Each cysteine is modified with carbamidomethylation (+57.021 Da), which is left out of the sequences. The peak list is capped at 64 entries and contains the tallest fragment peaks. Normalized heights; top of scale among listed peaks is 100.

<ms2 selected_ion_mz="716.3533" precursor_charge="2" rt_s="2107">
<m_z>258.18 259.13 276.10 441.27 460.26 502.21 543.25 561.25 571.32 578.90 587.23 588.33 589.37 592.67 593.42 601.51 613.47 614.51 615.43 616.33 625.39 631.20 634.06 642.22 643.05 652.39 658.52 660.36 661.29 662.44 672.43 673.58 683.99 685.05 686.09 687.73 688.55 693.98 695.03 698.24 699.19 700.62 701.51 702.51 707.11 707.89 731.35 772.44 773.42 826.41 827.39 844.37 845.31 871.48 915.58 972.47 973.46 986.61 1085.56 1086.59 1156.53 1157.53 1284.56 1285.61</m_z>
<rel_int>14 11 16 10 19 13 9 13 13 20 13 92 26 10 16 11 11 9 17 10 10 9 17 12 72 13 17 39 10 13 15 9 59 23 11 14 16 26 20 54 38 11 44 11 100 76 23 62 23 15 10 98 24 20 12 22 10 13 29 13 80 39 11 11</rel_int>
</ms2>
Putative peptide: DSDQDVALKLAQE (very high, 99%)
Theoretical neutral mass: 1430.6889 Da | Error: +2.2 ppm | Matched intensity: 61% | Bond coverage: 10 of 12 | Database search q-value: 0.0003 | Precursor neutral mass: 1430.692 Da | Specificity: one end was not made by the enzyme
What each peak is: y2 (276.10), y4 (460.26), y5 (588.33), y6 (701.51), y7 (772.44), y8 (871.48), y9 (986.61), y11 2+ (615.43), b5 (561.25), b6 (660.36), b7 (731.35), b8 (844.37), b9 (972.47), b10 (1085.56), b11 (1156.53), b12 (1284.56), b12 2+ (643.05), y5-NH3 (571.32), b6-H2O (642.22), b8-H2O (826.41), b5-H2O or b10 2+ (543.25), p-H2O 2+ (707.11), y5 iso1 (589.37), b6 iso1 (661.29), y6 iso1 (702.51), y7 iso1 (773.42), b8 iso1 (845.31), b9 iso1 (973.46), b10 iso1 (1086.59), b11 iso1 (1157.53), b12 iso1 (1285.61)

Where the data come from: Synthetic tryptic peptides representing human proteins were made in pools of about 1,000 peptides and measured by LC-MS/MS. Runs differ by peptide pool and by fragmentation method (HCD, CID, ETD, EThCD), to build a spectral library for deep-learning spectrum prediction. Sample details: run type: standard; material: synthetic tryptic peptide pool. Measured on Orbitrap Fusion ETD (CID). Expect fragment mass errors of up to 0.5 m/z. The sample consists of synthetic peptides.